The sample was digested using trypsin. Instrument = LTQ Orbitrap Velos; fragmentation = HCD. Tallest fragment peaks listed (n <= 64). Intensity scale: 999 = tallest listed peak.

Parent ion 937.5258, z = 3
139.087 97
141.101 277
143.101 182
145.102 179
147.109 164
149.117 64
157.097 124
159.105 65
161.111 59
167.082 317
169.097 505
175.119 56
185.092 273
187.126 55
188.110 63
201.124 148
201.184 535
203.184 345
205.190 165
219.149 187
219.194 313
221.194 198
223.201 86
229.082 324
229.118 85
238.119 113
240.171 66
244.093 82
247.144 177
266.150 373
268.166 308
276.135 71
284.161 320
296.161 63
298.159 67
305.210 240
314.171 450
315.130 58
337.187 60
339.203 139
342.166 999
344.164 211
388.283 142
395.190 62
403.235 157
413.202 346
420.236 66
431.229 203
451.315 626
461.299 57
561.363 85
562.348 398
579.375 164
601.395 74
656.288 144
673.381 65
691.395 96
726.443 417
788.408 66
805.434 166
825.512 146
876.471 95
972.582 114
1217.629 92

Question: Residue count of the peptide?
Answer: 20 residues.

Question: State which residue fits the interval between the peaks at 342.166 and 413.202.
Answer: Between the peaks lies a gap of 71.036, matching alanine (A), for which the residue mass is 71.037.

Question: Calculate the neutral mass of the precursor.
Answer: Taking the proton mass 1.00728 off the m/z and then multiplying by 3 gives 2809.556 Da.

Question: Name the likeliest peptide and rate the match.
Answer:
- (+42.01)-ADLANEEK(+304.21)PAVAPSVFVFQK(+304.21) [0.99]

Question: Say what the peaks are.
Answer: 229.082 -> b2, 266.150 -> internal PSV-H2O, 268.166 -> internal PAV, 284.161 -> internal PSV, 305.210 -> intact tag, 314.171 -> a3, 315.130 -> internal ANE, 339.203 -> internal PAVA, 342.166 -> b3, 395.190 -> b4-H2O, 413.202 -> b4, 431.229 -> internal PSVF, 451.315 -> y1, 561.363 -> y2-H2O, 562.348 -> y2-NH3, 579.375 -> y2, 601.395 -> internal K(+304.21)PA, 656.288 -> b6, 673.381 -> internal EEK(+304.21)-H2O, 691.395 -> internal EEK(+304.21), 726.443 -> y3, 805.434 -> internal NEEK(+304.21), 825.512 -> y4, 972.582 -> y5, 1217.629 -> b8

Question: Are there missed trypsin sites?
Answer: Missed cleavages: none.

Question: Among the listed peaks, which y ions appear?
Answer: y1, y2, y3, y4 and y5.

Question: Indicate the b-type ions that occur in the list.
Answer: b2, b3, b4, b6 and b8.

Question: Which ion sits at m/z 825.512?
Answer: At m/z 825.512: y4, corresponding to the last 4 residues (VFQK), charge 1+.